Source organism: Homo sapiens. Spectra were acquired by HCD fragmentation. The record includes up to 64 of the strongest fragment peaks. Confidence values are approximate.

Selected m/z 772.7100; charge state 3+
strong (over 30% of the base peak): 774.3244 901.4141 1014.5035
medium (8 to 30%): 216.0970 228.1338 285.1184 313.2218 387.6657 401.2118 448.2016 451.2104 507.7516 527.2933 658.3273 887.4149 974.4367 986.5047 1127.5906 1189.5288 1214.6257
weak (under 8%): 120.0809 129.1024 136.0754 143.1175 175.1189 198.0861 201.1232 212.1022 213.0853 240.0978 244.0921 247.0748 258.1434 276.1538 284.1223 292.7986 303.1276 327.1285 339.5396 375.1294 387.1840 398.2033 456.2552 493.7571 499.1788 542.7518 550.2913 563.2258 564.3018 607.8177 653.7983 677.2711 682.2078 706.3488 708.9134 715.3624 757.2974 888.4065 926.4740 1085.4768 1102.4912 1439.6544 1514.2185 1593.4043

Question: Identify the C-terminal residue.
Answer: Lysine (K).

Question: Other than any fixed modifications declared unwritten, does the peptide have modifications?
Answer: No, nothing to report.

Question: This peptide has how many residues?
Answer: Peptide length = 21 residues.

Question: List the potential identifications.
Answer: REGIAMDQLLSQSLPNDGDEK - confident, 99%

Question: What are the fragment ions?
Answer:
129.1024  y1-H2O
198.0861  SQ-H2O internal
201.1232  LS internal
212.1022  PN internal
216.0970  SQ internal
244.0921  DQ internal
247.0748  MD internal
258.1434  y2-H2O
276.1538  y2
285.1184  SQS-H2O internal
303.1276  SQS internal
327.1285  PND internal
375.1294  MDQ internal
387.1840  b7^2+
387.6657  y7^2+
448.2016  y4
451.2104  b8^2+
456.2552  b4
499.1788  PNDGD internal
507.7516  b9^2+
527.2933  b5
542.7518  y10-H2O^2+
563.2258  y5
564.3018  b10^2+
607.8177  b11^2+
658.3273  b6
677.2711  y6
706.3488  b13-H2O^2+
715.3624  b13^2+
757.2974  y7-NH3
774.3244  y7
887.4149  y8
901.4141  b8
974.4367  y9
986.5047  a9
1014.5035  b9
1085.4768  y10-NH3
1102.4912  y10
1127.5906  b10
1189.5288  y11
1214.6257  b11

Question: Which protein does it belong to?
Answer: Programmed cell death protein 2-like (PDCD2L, Q9BRP1), residues 217 to 237.

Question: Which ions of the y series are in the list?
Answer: y2, y4, y5, y6, y7, y8, y9, y10 and y11.